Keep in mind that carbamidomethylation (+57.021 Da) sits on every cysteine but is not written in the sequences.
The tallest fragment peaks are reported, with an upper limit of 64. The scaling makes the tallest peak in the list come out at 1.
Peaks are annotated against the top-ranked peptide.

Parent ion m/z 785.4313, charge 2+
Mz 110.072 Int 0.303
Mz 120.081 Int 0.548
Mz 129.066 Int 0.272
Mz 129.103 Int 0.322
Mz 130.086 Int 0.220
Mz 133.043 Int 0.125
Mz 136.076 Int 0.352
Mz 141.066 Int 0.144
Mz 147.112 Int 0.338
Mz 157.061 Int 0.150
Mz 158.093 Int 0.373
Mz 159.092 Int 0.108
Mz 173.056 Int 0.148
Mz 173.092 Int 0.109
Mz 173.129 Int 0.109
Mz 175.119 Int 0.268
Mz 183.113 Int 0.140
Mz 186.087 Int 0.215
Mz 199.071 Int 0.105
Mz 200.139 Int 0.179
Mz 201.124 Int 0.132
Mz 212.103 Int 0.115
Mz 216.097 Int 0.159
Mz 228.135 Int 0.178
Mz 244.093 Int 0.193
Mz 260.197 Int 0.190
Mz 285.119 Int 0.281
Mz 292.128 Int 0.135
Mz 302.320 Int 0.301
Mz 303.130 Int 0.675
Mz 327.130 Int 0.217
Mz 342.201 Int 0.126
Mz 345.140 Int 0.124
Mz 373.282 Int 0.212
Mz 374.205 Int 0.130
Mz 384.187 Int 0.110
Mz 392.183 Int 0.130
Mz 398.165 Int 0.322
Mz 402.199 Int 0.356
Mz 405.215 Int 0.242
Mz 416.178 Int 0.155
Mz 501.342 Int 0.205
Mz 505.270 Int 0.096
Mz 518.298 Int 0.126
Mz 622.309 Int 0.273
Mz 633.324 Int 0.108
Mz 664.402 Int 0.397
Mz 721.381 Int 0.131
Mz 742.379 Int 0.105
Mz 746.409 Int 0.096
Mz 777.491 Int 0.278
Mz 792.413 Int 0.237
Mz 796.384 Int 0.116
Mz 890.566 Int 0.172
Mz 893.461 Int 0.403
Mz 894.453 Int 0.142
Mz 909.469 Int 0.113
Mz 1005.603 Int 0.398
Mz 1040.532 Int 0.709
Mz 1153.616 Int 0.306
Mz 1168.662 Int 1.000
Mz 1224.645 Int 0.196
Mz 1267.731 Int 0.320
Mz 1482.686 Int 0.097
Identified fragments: 147.11 = y1, 260.20 = y2, 373.28 = y3, 501.34 = y4, 664.40 = y5, 777.49 = y6, 890.57 = y7, 1005.60 = y8, 1168.66 = y9, 1267.73 = y10, 303.13 = b3, 402.20 = b4, 129.10 = y1-H2O, 130.09 = y1-NH3, 157.06 = b2-H2O, 285.12 = b3-H2O, 384.19 = b4-H2O, 374.21 = a4, 342.20 = int DIL, 392.18 = int YDI, 405.22 = int LYQ, 505.27 = int YDIL, 518.30 = int ILYQ, 136.08 = imm(Y)
Matches:
* SSQVYDILYQILK: very strong, 99%
PTMs: none
Chemical formula: C73H116N16O22
Monoisotopic mass: 1568.8450 Da
Error: +1.9 ppm
Cleavages seen: 10 of 12
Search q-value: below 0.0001
Stretches of unproven order: S1-Q3

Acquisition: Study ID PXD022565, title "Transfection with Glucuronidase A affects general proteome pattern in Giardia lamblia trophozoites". Source species: Giardia duodenalis assemblage B. Recorded for this sample: strain: WBC6; material: trophozoites; genotype: wild type (untransfected); medium: modified TYI-S-33. Protein digestion was performed with trypsin. The mass spectrometer used was Q Exactive HF, with HCD as the fragmentation method.